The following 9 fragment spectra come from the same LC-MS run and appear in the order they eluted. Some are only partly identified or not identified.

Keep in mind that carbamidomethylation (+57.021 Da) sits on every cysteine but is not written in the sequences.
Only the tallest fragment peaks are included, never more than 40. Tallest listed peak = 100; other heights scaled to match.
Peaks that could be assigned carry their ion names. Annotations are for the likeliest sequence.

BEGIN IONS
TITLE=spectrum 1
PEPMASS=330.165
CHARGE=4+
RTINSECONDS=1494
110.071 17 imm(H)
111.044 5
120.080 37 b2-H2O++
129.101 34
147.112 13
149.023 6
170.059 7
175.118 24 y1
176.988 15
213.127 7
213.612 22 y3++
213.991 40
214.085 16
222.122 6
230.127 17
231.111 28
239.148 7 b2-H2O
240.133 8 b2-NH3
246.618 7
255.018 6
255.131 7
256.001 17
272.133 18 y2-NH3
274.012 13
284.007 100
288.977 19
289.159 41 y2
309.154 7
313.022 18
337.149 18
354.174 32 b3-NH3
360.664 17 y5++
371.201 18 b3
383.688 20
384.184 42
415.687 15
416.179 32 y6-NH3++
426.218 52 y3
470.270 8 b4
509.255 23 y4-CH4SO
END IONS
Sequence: KQNVQFM[Oxidation]HNR (prob. 99%)
PTMs: oxidation on M7 | Intensity explained: 42%

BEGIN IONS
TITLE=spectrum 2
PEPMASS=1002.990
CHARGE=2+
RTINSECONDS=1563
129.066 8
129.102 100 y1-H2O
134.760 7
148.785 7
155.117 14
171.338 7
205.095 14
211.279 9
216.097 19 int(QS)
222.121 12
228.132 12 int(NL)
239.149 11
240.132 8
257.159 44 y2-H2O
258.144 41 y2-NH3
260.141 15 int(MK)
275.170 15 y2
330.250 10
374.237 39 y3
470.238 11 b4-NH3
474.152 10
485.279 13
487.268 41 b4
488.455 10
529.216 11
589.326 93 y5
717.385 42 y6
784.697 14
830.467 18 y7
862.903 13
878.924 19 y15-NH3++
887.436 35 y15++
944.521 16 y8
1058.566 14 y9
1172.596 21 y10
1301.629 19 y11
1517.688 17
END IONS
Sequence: VMKQSEENNNLQSQVQK picked at isotope +1 (prob. 90%)
PTMs: none | Intensity explained: 76%

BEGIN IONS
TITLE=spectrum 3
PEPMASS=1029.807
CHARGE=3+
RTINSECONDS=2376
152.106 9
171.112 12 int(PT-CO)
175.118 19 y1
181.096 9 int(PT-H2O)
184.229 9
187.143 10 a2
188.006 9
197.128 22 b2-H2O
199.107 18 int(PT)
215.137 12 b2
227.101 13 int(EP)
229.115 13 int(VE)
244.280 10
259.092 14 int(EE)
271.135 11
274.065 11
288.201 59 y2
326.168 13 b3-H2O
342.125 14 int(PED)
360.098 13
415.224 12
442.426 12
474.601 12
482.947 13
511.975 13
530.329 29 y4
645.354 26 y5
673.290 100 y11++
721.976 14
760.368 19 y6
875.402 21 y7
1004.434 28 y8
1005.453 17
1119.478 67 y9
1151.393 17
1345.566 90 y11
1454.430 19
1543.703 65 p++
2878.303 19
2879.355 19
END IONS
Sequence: LTEENTTLREQVEPTPEDEDDDIELR picked at isotope +1 (prob. 90%)
PTMs: none | Intensity explained: 74%

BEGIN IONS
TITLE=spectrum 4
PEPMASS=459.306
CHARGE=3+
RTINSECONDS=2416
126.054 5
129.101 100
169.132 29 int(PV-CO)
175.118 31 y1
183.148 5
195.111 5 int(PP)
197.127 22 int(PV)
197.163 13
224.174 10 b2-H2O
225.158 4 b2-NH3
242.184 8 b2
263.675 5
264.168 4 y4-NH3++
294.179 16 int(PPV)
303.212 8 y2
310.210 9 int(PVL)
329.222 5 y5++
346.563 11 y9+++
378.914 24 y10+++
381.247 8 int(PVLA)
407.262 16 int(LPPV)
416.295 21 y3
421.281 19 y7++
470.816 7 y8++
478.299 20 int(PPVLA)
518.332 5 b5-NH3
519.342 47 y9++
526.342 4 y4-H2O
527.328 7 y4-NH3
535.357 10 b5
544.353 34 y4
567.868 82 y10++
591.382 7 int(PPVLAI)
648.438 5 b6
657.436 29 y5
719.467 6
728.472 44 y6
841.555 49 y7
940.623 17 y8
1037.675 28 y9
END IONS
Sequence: KLPPVLAIQLKR (prob. 99%)
PTMs: none | Intensity explained: 83%

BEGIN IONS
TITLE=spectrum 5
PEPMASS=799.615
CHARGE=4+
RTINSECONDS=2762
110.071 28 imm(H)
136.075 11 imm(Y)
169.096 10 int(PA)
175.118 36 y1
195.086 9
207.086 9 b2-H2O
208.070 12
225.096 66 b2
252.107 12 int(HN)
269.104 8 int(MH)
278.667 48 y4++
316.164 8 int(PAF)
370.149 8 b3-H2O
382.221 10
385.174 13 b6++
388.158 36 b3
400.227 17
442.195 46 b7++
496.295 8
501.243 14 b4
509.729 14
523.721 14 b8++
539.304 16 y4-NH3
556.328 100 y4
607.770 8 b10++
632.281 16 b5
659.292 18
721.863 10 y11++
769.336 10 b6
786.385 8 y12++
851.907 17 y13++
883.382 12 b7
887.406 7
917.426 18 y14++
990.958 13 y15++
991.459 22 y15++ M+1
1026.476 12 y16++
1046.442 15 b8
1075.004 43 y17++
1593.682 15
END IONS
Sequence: SHYLMHNYPAFMMEMKHVFEDPQRR picked at isotope +1 (prob. 90%)
PTMs: none | Intensity explained: 86%

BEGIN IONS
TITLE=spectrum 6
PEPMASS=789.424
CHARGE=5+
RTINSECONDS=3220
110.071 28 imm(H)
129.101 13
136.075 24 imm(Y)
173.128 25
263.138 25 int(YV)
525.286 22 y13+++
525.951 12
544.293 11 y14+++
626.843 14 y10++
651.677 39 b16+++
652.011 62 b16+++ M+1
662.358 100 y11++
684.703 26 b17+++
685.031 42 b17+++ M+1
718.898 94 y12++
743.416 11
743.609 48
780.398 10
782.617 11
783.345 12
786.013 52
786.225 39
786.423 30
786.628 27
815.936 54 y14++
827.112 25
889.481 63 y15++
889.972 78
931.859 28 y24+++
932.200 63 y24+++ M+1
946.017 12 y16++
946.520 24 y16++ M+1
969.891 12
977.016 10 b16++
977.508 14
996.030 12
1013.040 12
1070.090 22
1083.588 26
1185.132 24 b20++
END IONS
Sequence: TEDRKEYNIGVLRHLQVIFGHLAASRLQYYVPR picked at isotope +1 (prob. 40%); TEDRKEYNIGVLRHLQ[Deamidated]VIFGHLAASRLQYYVPR (prob. 30%); TEDRKEYN[Deamidated]IGVLRHLQVIFGHLAASRLQYYVPR (prob. 20%)

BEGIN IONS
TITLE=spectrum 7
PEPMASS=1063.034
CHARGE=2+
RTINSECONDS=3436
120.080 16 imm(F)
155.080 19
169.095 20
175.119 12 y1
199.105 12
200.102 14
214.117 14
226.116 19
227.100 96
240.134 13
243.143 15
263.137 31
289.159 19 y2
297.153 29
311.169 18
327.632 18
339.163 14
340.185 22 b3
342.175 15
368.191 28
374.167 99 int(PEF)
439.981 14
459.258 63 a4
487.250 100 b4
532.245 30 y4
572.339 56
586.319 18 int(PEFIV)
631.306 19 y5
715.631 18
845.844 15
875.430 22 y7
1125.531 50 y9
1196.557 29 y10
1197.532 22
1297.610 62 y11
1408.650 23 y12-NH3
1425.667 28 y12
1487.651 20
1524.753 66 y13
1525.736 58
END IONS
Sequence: LPEFIVQTASYMLVNENR picked at isotope +1 (prob. 90%)
PTMs: none | Intensity explained: 54%

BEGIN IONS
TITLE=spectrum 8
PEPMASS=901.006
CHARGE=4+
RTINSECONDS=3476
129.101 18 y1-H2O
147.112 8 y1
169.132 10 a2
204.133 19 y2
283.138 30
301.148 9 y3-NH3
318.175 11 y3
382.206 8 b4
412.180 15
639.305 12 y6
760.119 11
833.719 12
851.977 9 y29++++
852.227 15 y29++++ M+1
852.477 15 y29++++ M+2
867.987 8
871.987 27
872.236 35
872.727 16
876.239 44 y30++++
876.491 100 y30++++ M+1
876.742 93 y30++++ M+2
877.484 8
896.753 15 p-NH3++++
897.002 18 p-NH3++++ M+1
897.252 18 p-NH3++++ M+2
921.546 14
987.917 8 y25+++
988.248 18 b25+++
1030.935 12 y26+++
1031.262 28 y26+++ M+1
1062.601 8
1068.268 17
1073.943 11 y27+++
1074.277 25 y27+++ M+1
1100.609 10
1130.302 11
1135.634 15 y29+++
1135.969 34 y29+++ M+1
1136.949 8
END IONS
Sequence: VPGQEETVKNLEIFRLKMILRLLQISSFNGK (prob. 90%)
PTMs: none | Intensity explained: 71%

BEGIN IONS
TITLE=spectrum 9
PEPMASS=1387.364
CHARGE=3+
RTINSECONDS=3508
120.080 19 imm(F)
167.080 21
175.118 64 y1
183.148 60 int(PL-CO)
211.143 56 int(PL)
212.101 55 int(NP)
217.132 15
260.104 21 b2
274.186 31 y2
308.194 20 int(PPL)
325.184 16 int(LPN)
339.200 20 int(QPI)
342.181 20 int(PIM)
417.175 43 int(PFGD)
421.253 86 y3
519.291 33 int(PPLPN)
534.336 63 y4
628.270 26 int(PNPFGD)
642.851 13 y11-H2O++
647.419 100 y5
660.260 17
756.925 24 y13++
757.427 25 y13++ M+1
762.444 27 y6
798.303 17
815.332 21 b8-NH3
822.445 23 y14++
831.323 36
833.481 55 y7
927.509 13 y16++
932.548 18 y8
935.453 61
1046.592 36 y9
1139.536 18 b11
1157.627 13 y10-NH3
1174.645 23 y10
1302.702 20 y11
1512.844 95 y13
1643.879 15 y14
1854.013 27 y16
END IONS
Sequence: MQSSINGNPPLPNPFGDPNLSQPIMPIQQNVADILFVR picked at isotope +1 (prob. 80%)

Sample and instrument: Sample from Homo sapiens. The digestion used trypsin. Precursor fragmentation: HCD.